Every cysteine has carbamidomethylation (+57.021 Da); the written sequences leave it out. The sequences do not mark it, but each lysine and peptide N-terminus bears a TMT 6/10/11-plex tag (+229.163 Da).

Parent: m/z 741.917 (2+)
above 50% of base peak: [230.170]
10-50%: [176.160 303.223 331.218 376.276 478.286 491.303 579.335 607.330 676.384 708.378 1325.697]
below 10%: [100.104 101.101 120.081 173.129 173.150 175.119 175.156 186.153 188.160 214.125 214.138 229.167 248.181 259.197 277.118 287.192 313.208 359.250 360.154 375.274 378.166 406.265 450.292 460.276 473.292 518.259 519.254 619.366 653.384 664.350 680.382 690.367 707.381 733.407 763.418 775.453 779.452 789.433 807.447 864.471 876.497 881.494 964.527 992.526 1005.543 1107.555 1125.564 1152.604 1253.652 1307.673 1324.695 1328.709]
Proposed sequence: TFETVGQDK, probability 99%
PTMs: only the fixed ones | Theoretical neutral mass: 1481.8132 Da | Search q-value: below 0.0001 | Order taken from the database: none
Peak identities:
ion	m/z
whole tag	230.170
y1	376.276
b3	607.330
b4	708.378
b1	331.218
y4	676.384
a1	303.223
b2	478.286
a3	579.335
y2	491.303
a4	680.382
b8	1107.555
y6	876.497
b5	807.447
y5	775.453
b4-H2O	690.367
a2	450.292
b6	864.471
a5	779.452
y7	1005.543
y3	619.366
F immonium	120.081
y8	1152.604
b7	992.526
b5-H2O	789.433
int FET	378.166
b2-H2O	460.276
int FE	277.118
int FET-H2O	360.154
a7	964.527
precursor-NH3++	733.407
y1-NH3	359.250
y2-H2O	473.292

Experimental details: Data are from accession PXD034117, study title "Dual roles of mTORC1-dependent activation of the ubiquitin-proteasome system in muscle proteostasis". Material from Mus musculus was analysed. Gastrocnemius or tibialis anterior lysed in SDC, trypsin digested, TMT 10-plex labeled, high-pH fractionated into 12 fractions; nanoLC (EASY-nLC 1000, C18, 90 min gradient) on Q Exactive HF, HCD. Conditions of this sample: material: skeletal muscle. The digesting enzyme was trypsin. Measured on Q Exactive HF.